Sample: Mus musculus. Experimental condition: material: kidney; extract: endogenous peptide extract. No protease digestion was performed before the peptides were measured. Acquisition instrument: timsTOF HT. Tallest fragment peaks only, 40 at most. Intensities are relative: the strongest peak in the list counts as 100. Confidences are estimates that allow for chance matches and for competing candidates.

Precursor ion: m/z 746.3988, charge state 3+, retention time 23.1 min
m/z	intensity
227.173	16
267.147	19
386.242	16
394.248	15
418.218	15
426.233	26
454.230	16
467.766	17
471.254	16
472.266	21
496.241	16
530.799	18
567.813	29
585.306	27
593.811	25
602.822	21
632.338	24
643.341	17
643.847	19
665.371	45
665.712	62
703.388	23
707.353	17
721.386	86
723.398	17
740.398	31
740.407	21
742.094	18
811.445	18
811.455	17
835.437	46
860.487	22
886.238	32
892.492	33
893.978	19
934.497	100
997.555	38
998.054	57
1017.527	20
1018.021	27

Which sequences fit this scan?
ENPIYKSAVTTVVNPKYEGK
Probability correct: 99%

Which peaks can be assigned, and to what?
y4 (496.24) | y6 (721.39) | y7 (835.44) | y7^2+ (418.22) | y8 (934.50) | y10^2+ (567.81) | y13^2+ (703.39) | y16^2+ (892.49) | y18^2+ (997.56) | y18^3+ (665.37) | b4 (454.23) | b11^2+ (602.82) | b18^2+ (1017.53) | b11-H2O^2+ (593.81) | b12-H2O^2+ (643.34) | b12-NH3^2+ (643.85) | a4 (426.23) | parent-H2O^3+ (740.40) | internal KSAV (386.24) | y18^3+ 13C (665.71) | y18^2+ 13C (998.05) | b18^2+ 13C (1018.02)